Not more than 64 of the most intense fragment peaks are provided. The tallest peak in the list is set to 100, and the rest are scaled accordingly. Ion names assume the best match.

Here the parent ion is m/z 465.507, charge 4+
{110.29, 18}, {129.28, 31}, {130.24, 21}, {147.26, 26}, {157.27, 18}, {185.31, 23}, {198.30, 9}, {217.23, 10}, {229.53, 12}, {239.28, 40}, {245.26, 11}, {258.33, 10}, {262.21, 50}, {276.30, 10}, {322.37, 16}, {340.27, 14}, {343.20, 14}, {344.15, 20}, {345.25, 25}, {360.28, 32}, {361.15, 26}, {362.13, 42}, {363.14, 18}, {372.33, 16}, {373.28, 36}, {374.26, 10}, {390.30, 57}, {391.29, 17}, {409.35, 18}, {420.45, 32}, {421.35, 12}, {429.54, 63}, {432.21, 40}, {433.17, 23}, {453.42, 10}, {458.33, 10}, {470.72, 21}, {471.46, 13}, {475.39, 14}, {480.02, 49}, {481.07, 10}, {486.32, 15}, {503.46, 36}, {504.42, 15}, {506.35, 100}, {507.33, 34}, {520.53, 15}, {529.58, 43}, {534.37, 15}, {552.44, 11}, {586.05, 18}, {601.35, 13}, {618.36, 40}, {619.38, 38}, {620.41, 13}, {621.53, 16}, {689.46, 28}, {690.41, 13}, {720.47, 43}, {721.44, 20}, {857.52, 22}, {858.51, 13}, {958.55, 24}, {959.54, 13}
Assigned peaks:
147.26 y(1)+
262.21 y(2)+
409.35 y(3)+
506.35 y(4)+
619.38 y(5)+
720.47 y(6)+
857.52 y(7)+
429.54 y(7)++
958.55 y(8)+
480.02 y(8)++
529.58 y(9)++
586.05 y(10)++
621.53 y(11)++
276.30 b(2)+
390.30 b(3)+
503.46 b(4)+
618.36 b(5)+
689.46 b(6)+
345.25 b(6)++
129.28 y(1)-H2O+
372.33 b(3)-H2O+
373.28 b(3)-NH3+
486.32 b(4)-NH3+
475.39 a(4)+
601.35 b(5)-NH3+ or y(5)-H2O+
110.29 immonium H
374.26 b(3)-NH3+ 13C
504.42 b(4)+ 13C
507.33 y(4)+ 13C
620.41 y(5)+ 13C
690.41 b(6)+ 13C
721.44 y(6)+ 13C
858.51 y(7)+ 13C
959.54 y(8)+ 13C
Best hit: KFNLDALVTHTLPFDK
Posterior probability: 99%
PTMs: none; Molecular formula: C87H135N21O24; Backbone bonds with an ion: 14 of 15; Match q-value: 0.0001; Species: Homo sapiens; Order not shown by the fragments: K1-F2

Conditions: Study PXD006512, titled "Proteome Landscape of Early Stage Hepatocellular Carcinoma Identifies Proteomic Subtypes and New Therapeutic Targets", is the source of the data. Sample origin: Homo sapiens. The protease used was trypsin. Acquired on Orbitrap Fusion with HCD. Fragment tolerance: 0.5 m/z.